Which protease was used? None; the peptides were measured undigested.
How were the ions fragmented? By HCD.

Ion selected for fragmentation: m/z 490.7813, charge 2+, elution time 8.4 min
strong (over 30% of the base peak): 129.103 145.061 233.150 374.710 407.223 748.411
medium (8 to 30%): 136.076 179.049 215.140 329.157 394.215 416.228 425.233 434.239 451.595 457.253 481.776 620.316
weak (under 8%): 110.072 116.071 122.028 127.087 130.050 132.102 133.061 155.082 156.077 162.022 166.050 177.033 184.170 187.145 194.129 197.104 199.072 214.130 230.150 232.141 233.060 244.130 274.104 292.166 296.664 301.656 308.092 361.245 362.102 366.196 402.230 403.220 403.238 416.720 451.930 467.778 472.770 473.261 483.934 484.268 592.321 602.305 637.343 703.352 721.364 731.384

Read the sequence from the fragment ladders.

Precursor record: m/z 490.7813 | charge 2+ | neutral mass 979.548 Da.

Beginning at water plus a proton (19.018), read the y ions from the C-terminus:
y1 132.102: +113.084 = L/I
y2 233.150: +101.048 = T
y3 361.245: +128.095 = K
Beyond the last y ion, up to the whole peptide (MH+): 619.31 = an open gap

b ions, from the N-terminus, starting at a proton (1.007):
b2 214.130: +213.123 = possibly G + R, or N + V (order not shown)
b3 329.157: +115.027 = D
b4 457.253: +128.096 = K
b5 620.316: +163.063 = Y
b6 748.411: +128.095 = K
MH+ - H2O - last b ion: 214.13 = possibly L/I + T (order not shown)

That gives (213.123 Da)DKYKTL; these steps do not settle the rest. Read L as L or I.

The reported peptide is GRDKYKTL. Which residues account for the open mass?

GR weighs 213.123, for the gap of 213.123.
Whole peptide: calculated 979.545 Da, measured 979.548.

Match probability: 99%
Peak annotations: 374.710 (b(6) 2+), 748.411 (b(6)), 233.150 (y(2)), 425.233 (b(7) 2+), 481.776 (parent-H2O 2+), 620.316 (b(5)), 416.228 (b(7)-H2O 2+), 215.140 (y(2)-H2O), 457.253 (b(4)), 136.076 (Y immonium), 329.157 (b(3)), 132.102 (y(1)), 602.305 (b(5)-H2O), 197.104 (b(2)-NH3), 592.321 (a(5)), 292.166 (KY internal), 214.130 (b(2)), 361.245 (y(3)), 301.656 (b(5)-H2O 2+), 366.196 (b(6)-NH3 2+), 230.150 (KT internal), 731.384 (b(6)-NH3), 416.720 (b(7)-NH3 2+), 244.130 (DK internal)